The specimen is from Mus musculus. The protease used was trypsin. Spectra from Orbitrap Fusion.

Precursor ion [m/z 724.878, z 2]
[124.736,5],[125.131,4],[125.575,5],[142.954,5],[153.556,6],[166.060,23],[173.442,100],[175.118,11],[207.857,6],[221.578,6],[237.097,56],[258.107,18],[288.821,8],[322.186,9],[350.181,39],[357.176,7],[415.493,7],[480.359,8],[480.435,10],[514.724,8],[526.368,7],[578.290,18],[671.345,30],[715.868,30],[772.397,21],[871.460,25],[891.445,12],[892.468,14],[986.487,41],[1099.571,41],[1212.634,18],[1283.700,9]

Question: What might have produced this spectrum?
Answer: (+27.99)-HALLDVTPNAVDR
Probability correct: 90%

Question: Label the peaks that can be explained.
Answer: 166.060 (b1); 175.118 (y1); 237.097 (b2); 322.186 (a3); 350.181 (b3); 578.290 (b5); 671.345 (y6); 715.868 (p-H2O 2+); 772.397 (y7); 871.460 (y8); 986.487 (y9); 1099.571 (y10); 1283.700 (y12)

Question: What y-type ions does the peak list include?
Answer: y1, y6, y7, y8, y9, y10 and y12.